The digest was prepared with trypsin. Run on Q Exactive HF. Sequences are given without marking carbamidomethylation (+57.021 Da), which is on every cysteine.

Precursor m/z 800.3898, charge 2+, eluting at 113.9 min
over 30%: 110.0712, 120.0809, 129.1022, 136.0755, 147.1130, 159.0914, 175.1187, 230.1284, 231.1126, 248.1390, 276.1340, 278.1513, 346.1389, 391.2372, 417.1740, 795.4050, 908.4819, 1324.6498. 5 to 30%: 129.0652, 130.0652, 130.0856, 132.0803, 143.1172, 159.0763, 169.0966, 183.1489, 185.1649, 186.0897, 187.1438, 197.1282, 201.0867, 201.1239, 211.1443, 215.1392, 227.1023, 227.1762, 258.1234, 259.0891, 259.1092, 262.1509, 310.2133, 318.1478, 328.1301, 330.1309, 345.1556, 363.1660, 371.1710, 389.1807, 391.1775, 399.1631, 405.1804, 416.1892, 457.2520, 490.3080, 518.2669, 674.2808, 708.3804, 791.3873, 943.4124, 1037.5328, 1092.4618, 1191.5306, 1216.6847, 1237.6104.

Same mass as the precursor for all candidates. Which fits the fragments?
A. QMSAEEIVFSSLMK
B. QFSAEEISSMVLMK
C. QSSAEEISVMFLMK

B. Matches (b and y ions) = 3 for A, 12 for B and 3 for C.

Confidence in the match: secure
Explained peaks:
120.0809,immonium F
129.1022,y1-H2O
130.0856,y1-NH3
147.1130,y1
159.0763,int. SA
201.0867,int. AE
201.1239,int. IS
248.1390,a2
258.1234,b2-H2O
259.1092,b2-NH3
276.1340,b2
278.1513,y2
318.1478,int. SMV
330.1309,int. AEE
345.1556,b3-H2O
346.1389,b3-NH3
363.1660,b3
391.2372,y3
405.1804,int. SSMV
416.1892,b4-H2O
417.1740,b4-NH3
490.3080,y4
674.2808,b6-H2O
708.3804,y6
791.3873,precursor-H2O++
795.4050,y7
908.4819,y8
1037.5328,y9
1092.4618,b10-H2O
1191.5306,b11-H2O
1237.6104,y11
1324.6498,y12